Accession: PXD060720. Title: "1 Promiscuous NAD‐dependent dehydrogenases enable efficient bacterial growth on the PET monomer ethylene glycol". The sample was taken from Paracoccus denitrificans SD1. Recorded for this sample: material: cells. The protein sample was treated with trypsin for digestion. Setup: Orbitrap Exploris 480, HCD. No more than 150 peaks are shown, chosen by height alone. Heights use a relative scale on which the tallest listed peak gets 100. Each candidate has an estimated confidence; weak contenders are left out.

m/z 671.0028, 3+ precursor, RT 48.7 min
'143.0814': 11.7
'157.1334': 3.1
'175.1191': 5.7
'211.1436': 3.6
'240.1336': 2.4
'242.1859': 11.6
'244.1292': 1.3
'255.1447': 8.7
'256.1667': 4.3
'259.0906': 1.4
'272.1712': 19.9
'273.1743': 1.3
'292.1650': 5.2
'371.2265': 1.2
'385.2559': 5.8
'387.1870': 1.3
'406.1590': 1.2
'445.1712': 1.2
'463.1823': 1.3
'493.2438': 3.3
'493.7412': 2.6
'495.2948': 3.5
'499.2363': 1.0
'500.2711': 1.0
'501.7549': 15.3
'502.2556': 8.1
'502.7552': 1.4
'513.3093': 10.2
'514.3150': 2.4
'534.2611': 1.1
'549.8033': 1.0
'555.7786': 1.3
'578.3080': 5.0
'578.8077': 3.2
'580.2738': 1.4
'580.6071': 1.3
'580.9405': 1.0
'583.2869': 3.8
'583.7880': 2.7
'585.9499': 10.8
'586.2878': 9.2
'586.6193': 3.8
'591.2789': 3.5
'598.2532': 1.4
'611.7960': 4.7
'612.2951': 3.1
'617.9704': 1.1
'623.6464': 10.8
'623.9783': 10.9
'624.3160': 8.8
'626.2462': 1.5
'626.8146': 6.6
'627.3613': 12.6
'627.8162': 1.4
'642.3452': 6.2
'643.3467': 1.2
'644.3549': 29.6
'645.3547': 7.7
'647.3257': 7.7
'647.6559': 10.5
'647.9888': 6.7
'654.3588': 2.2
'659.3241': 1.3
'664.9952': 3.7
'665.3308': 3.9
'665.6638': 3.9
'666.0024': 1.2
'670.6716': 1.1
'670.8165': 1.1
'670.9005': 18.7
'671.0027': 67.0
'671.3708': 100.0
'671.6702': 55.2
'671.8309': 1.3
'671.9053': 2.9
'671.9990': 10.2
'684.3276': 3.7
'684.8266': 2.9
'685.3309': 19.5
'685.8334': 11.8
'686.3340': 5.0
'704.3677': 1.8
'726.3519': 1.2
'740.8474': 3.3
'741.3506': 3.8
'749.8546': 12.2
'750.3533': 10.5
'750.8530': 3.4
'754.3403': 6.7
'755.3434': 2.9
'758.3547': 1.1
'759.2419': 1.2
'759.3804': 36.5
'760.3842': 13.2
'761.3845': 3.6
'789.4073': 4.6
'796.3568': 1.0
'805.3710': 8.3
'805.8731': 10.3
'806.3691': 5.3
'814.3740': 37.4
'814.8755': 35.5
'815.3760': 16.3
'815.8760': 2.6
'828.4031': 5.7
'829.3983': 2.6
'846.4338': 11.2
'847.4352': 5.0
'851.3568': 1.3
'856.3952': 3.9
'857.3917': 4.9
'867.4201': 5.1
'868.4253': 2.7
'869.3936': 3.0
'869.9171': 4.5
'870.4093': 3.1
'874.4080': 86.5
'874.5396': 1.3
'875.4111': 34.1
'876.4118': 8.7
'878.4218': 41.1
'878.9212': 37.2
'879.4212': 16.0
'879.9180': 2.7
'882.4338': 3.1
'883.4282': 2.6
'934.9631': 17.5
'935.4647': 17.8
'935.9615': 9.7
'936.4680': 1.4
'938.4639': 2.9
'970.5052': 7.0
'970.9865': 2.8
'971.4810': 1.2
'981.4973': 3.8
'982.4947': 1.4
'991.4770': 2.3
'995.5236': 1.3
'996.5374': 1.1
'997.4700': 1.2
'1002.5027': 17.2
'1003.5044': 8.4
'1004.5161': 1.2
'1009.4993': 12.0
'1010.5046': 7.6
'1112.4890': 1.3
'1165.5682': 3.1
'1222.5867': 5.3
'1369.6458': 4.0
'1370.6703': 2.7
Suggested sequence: AALKEEFGYKN(+0.98)DMQIPR (99%)
Formula: C89H139N23O28S
Theoretical neutral mass: 2009.9881 Da
Precursor error: -0.7 ppm
Matched intensity: 74%
Bond coverage: 15 of 16
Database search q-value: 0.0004
Measured neutral mass: 2009.987 Da
Residues whose order the peaks leave open: none
Peak assignments: 143.0814: b2; 175.1191: y1; 211.1436: internal IP; 242.1859: internal LK; 244.1292: internal KN(+0.98); 255.1447: y2-NH3; 256.1667: b3; 259.0906: internal EE; 272.1712: y2; 273.1743: y2 isotope; 292.1650: internal YK; 371.2265: internal LKE; 385.2559: y3; 387.1870: internal KEE; 406.1590: internal EEF; 463.1823: internal EEFG; 493.2438: y8-NH3^2; 493.7412: y8-NH3^2 isotope; 495.2948: b5-H2O; 500.2711: internal LKEE; 501.7549: y8^2; 502.2556: y8^2 isotope; 502.7552: y8^2 2nd isotope; 583.2869: y9^2; 583.7880: y9^2 isotope; 585.9499: y14^3; 586.2878: y14^3 isotope; 586.6193: y14^3 2nd isotope; 611.7960: y10^2; 612.2951: y10^2 isotope; 623.6464: y15^3; 623.9783: y15^3 isotope; 624.3160: y15^3 2nd isotope; 626.8146: b11^2; 642.3452: b6; 643.3467: b6 isotope; 644.3549: y5; 645.3547: y5 isotope; 647.3257: y16^3; 647.6559: y16^3 isotope; 647.9888: y16^3 2nd isotope; 664.9952: prec-H2O^3; 665.3308: prec-H2O^3 isotope; 665.6638: prec-H2O^3 2nd isotope; 666.0024: prec-H2O^3 3rd isotope; 671.0027: prec^3; 684.3276: b12^2; 684.8266: b12^2 isotope; 685.3309: y11^2; 685.8334: y11^2 isotope; 686.3340: y11^2 2nd isotope; 740.8474: b13-H2O^2; 741.3506: b13-H2O^2 isotope; 749.8546: b13^2; 750.3533: b13^2 isotope; 750.8530: b13^2 2nd isotope; 759.3804: y6; 760.3842: y6 isotope; 761.3845: y6 2nd isotope; 789.4073: b7; 805.3710: b14-NH3^2; 805.8731: b14-NH3^2 isotope; 806.3691: b14-NH3^2 2nd isotope; 814.3740: y13^2; 814.8755: y13^2 isotope; 815.3760: y13^2 2nd isotope; 815.8760: y13^2 3rd isotope; 846.4338: b8; 847.4352: b8 isotope; 856.3952: y7-H2O; 874.4080: y7; 875.4111: y7 isotope; 876.4118: y7 2nd isotope; 878.4218: y14^2; 878.9212: y14^2 isotope; 879.4212: y14^2 2nd isotope; 879.9180: y14^2 3rd isotope; 934.9631: y15^2; 935.4647: y15^2 isotope; 935.9615: y15^2 2nd isotope; 936.4680: y15^2 3rd isotope; 981.4973: a9; 982.4947: a9 isotope; 1002.5027: y8; 1003.5044: y8 isotope; 1004.5161: y8 2nd isotope; 1009.4993: b9; 1010.5046: b9 isotope; 1165.5682: y9; 1222.5867: y10; 1369.6458: y11